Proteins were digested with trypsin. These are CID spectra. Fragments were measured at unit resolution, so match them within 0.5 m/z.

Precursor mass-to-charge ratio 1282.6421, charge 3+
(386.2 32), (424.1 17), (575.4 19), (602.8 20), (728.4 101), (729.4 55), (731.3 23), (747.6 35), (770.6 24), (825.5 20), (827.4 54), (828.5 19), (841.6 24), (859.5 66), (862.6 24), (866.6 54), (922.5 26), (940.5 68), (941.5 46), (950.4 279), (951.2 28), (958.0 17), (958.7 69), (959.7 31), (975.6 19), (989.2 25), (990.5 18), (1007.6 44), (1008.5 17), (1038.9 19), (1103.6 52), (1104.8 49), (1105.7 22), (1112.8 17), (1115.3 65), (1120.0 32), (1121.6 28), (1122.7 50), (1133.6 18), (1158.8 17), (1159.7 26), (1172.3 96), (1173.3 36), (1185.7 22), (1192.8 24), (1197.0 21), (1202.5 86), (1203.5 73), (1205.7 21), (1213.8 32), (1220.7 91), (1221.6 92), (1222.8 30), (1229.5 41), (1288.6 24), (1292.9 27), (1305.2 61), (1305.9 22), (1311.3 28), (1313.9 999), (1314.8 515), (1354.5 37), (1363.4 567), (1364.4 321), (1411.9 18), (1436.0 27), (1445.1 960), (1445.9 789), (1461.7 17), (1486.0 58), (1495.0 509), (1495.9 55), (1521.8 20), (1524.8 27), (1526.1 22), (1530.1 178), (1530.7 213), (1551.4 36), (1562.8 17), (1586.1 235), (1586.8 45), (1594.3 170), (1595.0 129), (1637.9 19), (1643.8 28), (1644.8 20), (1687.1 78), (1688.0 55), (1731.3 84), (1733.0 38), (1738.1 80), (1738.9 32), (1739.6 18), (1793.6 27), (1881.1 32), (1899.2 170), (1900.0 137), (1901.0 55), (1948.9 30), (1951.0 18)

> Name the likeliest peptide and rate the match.
DGSITSVQAVYVPADDLTDPAPATTFTHLDATTVLSR (prob. 0.99)

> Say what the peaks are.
{"y7": 747.6, "y8 +D": 862.6, "y10 +HL": 1112.8, "y11 +T": 1213.8, "y16": 1731.3, "y18 +PA": 1899.2, "y18++": 950.4, "y19++ +D": 1007.6, "y22++ +DLT": 1172.3, "y25++ +PAD": 1313.9, "y26++ +V": 1363.4, "y27++ +Y": 1445.1, "y29++ +AV": 1530.1, "y30++ +Q": 1594.3, "b9": 859.5, "b11 +VY": 1121.6, "b12 +V": 1220.7, "b31++": 1586.1, "y18-H2O": 1881.1, "b8-H2O": 770.6, "b9-H2O": 841.6, "b10-H2O": 940.5, "b11-H2O": 1103.6, "b10-H2O M+1": 941.5, "y18 M+1": 1900.0}

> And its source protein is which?
ATP synthase subunit beta (atpD, A0A1M6BYC6, Butyrivibrio fibrisolvens), residues 292 to 328.

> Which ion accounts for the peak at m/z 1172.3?
At m/z 1172.3 the ion is y22++, which denotes the last 22 residues (DLTDPAPATTFTHLDATTVLSR), charge 2+.